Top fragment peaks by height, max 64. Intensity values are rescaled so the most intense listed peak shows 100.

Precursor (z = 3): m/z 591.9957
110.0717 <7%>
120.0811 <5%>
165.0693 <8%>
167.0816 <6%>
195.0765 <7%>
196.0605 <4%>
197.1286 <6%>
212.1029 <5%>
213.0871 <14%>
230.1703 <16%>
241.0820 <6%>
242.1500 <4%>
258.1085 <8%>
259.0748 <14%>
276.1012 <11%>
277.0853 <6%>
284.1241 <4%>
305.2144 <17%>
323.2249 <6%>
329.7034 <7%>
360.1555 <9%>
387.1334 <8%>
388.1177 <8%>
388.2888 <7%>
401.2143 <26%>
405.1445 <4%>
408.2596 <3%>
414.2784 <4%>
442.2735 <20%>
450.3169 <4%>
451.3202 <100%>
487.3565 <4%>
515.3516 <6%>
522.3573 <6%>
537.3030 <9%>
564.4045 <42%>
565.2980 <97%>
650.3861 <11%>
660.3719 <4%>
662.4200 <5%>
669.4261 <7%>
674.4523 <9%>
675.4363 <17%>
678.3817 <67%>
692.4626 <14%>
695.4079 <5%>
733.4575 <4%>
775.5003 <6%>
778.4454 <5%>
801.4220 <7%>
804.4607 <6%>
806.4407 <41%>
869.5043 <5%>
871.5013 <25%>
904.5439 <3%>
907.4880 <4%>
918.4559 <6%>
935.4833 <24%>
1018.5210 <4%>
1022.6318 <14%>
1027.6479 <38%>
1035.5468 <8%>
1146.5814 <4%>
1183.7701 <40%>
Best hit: (tmtpro)-MEIQEM(ox)QLK(tmtpro)
How sure: 50%
Other contenders: (tmtpro)-MELQEM(ox)QLK(tmtpro), 45%
The I/L forms fit the peaks equally well.
Assignments for the leading candidate: y1 451.32; y2 564.40; y3 692.46; b2 565.30; b3 678.38; b4 806.44; b5 935.48; y3-H2O 674.45; y3-NH3 675.44; y4-CH4SO 775.50; y5-CH4SO 904.54; b3-H2O 660.37; b5-NH3 918.46; b6-CH4SO 1018.52; b7-CH4SO 1146.58; a1 408.26; a2 537.30; a3 650.39; a4 778.45; a5 907.49; int(IQ) 242.15; int(QE) 258.11; int(EM(ox)-H2O) 259.07; int(M(ox)Q) 276.10; int(EM(ox)) 277.09; int(QEM(ox)-H2O) 387.13; int(QEM(ox)) 405.14; whole tag 305.21

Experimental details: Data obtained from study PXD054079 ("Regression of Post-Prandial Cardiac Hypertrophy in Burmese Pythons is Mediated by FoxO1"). Sample from Python bivittatus. Experimental condition: material: heart ventricle tissue; mixed: pooled feeding timepoints (TMT multiplex). Protease used: trypsin. These spectra were measured on Q Exactive HF-X. Where isotope peaks gave a fragment's charge, it was converted to its singly charged m/z.